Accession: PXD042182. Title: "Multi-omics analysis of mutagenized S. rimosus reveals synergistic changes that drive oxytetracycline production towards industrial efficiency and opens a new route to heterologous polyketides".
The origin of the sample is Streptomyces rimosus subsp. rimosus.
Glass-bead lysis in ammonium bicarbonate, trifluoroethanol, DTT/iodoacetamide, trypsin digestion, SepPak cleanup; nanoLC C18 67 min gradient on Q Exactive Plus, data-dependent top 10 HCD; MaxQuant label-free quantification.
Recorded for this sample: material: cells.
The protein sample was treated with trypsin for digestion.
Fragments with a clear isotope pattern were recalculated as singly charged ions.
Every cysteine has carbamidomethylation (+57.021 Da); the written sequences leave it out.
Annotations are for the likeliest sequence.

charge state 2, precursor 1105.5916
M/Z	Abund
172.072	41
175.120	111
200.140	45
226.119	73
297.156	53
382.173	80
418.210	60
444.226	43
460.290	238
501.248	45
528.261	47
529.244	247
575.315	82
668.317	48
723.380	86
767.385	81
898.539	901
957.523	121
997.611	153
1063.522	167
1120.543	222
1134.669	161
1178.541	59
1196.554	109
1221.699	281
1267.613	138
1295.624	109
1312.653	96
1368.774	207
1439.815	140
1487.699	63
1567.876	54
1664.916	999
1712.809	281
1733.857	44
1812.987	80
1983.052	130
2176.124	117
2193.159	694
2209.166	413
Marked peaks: {"172.07": "int GN", "175.12": "y1", "200.14": "a2", "226.12": "int PQ", "297.16": "int PQA", "382.17": "b4-NH3", "418.21": "int VGNF", "444.23": "int FPQA", "460.29": "y4", "528.26": "b5-H2O", "529.24": "b5-NH3", "575.32": "y5", "668.32": "int PQAFSH", "898.54": "y8", "997.61": "y9", "1134.67": "y10", "1196.55": "b11-NH3", "1221.70": "y11", "1295.62": "b12-NH3", "1312.65": "b12", "1368.77": "y12", "1439.82": "y13", "1567.88": "y14", "1664.92": "y15", "1733.86": "b16-NH3", "1983.05": "y18"}
Ranked matches: {"QVGNFPQAFSHVPLIDTALR": "near certain"}
Modified residues: none
Chemical formula: C101H156N28O28
Monoisotopic mass: 2209.1644 Da
Intensity explained: 64%
Bonds covered: 12 of 19
Protein: Trehalase (SRIMR7_32315, A0ABY3Z963)
Protein positions: 595-614
Measured neutral mass: 2209.169 Da
Order not fixed by the main ion series: Q1-V2, G3-F5, P13-I15, T17-L19